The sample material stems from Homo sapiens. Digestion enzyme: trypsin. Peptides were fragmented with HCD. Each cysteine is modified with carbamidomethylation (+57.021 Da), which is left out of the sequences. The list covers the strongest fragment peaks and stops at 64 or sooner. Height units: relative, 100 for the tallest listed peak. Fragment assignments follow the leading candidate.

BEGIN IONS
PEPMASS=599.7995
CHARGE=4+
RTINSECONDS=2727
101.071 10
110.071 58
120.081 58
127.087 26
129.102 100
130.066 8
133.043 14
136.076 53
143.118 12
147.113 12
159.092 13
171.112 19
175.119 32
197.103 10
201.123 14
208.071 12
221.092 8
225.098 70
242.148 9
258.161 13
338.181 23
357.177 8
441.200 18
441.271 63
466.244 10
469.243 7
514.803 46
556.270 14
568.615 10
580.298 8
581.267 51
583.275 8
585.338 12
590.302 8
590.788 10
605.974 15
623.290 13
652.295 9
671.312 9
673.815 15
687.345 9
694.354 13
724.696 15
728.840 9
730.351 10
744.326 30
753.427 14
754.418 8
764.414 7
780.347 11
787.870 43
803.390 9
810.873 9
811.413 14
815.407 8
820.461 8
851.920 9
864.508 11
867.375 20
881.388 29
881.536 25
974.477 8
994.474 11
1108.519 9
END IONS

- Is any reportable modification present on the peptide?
  No, none to report.

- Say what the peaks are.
  immonium Q at 101.071 | immonium H at 110.071 | immonium Y at 136.076 | y1 at 175.119 | a2 at 197.103 | b2 at 225.098 | internal-LQ at 242.148 | b3 at 338.181 | internal-LQD at 357.177 | y6(2+) at 441.200 | b4 at 466.244 | b8(2+) at 469.243 | b5 at 581.267 | b15(3+) at 605.974 | y9(2+) at 623.290 | y10(2+) at 673.815 | b6 at 694.354 | y17(3+) at 724.696 | y11(2+) at 730.351 | y5 at 744.326 | y12(2+) at 787.870 | y13(2+) at 851.920 | y6 at 881.388 | y7 at 994.474 | y8 at 1108.519

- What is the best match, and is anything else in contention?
  * SHLQDLKDITHNIHYENYR (very strong)

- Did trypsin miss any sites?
  1 (after K7).